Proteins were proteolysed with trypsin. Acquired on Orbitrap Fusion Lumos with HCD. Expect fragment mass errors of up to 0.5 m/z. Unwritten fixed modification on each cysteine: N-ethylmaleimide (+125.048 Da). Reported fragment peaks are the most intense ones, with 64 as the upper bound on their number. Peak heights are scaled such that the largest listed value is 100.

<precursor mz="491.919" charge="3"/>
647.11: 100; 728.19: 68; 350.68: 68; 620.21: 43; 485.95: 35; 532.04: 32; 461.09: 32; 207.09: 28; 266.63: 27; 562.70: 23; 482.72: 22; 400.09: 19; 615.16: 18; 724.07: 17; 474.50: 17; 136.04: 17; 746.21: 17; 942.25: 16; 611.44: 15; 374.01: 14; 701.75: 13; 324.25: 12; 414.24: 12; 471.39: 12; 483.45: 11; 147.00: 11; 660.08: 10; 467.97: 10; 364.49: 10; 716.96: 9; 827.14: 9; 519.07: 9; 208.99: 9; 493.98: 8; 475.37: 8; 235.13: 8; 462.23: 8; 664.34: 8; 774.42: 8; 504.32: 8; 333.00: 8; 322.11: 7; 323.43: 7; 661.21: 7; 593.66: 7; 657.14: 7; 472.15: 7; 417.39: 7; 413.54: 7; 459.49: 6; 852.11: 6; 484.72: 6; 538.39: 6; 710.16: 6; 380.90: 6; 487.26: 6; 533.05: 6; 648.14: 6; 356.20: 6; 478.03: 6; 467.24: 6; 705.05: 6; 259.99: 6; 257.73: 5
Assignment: AYDHQLVDASARK (prob. 0.99)
Modifications: none
Share of listed intensity explained: 58%
Bonds covered: 10 of 12
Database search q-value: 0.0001
Peak labels: imm(Y) = 136.04, y1 = 147.00, y5(2+) = 266.63, y6(2+) = 324.25, b6(2+) or y7-H2O(2+) = 364.49, y3 or y7(2+) = 374.01, b7(2+) = 414.24, y4 = 461.09, y4+i = 462.23, b8(2+) = 471.39, p-H2O(3+) = 485.95, y9(2+) = 493.98, y5 = 532.04, y5+i = 533.05, y10(2+) = 562.70, b5 = 615.16, y11(2+) = 620.21, y6 = 647.11, y6+i = 648.14, b12(2+) = 664.34, y12(2+) = 701.75, b6-H2O = 710.16, b6 = 728.19, y7 = 746.21, b7 = 827.14, b8 = 942.25